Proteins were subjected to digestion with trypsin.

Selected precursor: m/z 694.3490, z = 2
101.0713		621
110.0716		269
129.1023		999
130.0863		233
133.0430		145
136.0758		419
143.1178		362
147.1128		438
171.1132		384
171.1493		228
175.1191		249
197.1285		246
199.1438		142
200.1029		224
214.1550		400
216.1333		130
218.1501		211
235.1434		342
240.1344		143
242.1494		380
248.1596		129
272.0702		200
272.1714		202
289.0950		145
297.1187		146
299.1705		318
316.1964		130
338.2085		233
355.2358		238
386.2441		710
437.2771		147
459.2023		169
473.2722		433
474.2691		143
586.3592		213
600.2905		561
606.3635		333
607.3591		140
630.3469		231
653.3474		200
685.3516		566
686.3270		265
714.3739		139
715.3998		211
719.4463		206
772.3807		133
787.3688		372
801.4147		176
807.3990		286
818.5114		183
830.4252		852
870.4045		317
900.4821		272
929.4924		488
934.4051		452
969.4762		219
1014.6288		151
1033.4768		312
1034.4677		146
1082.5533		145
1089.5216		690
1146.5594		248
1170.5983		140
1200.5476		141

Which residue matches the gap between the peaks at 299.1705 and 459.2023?
A difference of 160.0318 is observed; it matches cysteine (C) with carbamidomethylation, residue mass 160.0306.

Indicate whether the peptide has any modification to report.
Yes, record carbamidomethylation on C4.

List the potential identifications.
VAQC[Carbamidomethyl]VDELSPAAK (prob. 99%)

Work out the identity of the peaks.
147.1128 y1; 218.1501 y2; 386.2441 y4; 473.2722 y5; 586.3592 y6; 715.3998 y7; 830.4252 y8; 929.4924 y9; 1089.5216 y10; 171.1132 b2; 299.1705 b3; 459.2023 b4; 129.1023 y1-18; 130.0863 y1-17; 1200.5476 y11-17; 600.2905 y11-18(2+); 143.1178 a2; 240.1344 internal PAA; 101.0713 imm. Q; 133.0430 imm. C(cam)

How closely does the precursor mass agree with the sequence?
The theoretical m/z is 694.3479, which gives an error of +1.5 ppm.

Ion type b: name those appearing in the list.
b2, b3 and b4.

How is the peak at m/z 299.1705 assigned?
Ion b3 is the peak at m/z 299.1705: the first 3 residues (VAQ), charge 1+.